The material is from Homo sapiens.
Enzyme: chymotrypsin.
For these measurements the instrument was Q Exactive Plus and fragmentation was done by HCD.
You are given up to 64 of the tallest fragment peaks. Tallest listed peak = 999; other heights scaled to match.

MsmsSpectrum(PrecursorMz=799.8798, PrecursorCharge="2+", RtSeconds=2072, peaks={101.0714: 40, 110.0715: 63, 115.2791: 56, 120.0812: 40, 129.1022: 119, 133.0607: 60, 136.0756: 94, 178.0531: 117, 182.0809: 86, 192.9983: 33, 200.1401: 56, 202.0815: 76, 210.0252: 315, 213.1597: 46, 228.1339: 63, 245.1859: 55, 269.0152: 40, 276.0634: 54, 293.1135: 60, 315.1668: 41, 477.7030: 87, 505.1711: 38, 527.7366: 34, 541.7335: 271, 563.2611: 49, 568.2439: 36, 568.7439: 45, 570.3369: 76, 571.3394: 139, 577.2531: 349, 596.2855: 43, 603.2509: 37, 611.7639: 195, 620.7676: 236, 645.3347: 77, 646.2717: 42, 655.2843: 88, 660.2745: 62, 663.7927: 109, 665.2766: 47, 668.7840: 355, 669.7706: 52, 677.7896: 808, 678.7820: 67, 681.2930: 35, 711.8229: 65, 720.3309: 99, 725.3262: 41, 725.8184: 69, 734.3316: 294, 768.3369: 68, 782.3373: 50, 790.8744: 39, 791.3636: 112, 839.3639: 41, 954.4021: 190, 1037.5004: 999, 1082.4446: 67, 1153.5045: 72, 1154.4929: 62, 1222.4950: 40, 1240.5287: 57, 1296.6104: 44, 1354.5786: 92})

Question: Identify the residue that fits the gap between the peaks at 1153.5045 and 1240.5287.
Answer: The separation is 87.0242, consistent with serine (S) at residue mass 87.0320.

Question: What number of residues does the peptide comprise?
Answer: Residues: 15.

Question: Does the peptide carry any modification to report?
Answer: No, none.

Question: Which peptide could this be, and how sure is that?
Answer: SSQHRGDADQASNIL - 99%

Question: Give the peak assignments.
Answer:
imm. Q 101.0714
imm. H 110.0715
int(NI-CO) 200.1401
int(SN) 202.0815
int(NI) 228.1339
y2 245.1859
int(SNI) 315.1668
b9++ 477.7030
b10++ 541.7335
b11-H2O++ 568.2439
b11-NH3++ 568.7439
b11++ 577.2531
b5 596.2855
b12-H2O++ 611.7639
b12++ 620.7676
b13-H2O++ 668.7840
b13++ 677.7896
b14-H2O++ 725.3262
b14-NH3++ 725.8184
b14++ 734.3316
b7 768.3369
precursor-H2O++ 790.8744
precursor-NH3++ 791.3636
b9 954.4021
b11 1153.5045
b12 1240.5287
b13 1354.5786

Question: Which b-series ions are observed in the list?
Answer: b5, b7, b9, b10, b11, b12, b13 and b14.